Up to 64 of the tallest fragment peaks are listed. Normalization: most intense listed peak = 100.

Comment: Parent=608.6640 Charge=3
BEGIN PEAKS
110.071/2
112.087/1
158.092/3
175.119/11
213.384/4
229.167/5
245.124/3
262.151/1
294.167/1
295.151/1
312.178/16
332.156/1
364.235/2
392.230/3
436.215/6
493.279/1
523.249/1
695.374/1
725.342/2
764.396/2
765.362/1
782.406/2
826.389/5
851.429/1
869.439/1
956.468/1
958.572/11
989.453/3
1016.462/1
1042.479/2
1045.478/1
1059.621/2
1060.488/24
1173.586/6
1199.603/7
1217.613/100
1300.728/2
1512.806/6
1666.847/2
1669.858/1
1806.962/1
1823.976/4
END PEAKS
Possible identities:
* (+229.16)-K(+229.16)QQDTPGSPDHR 90%
Molecular formula: C71[13C]8H128N22[15N]2O25
Mass error: +0.6 ppm
Backbone bonds with an ion: 5 of 11
Protein match: Transforming acidic coiled-coil-containing protein 2 (TACC2, O95359)
Location: 34-45
Species: Homo sapiens
Assigned peaks: 110.071 (H immonium) | 112.087 (R-NH3 immonium) | 158.092 (y1-NH3) | 175.119 (y1) | 294.167 (y2-H2O) | 295.151 (y2-NH3) | 312.178 (y2) | 765.362 (y7) | 958.572 (b4) | 1059.621 (b5) | 1300.728 (b8) | 1512.806 (b10) | 1823.976 (prec)

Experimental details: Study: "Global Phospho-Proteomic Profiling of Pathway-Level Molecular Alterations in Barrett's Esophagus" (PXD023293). The sample originates from Homo sapiens. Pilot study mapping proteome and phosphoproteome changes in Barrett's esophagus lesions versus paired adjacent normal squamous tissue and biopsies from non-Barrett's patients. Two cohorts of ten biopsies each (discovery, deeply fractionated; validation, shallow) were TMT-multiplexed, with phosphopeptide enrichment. Proteolysis: trypsin. The experiment used Q Exactive HF-X as its mass spectrometer. The peak lists were processed by MaxQuant, which moves fragments of known charge to their 1+ m/z.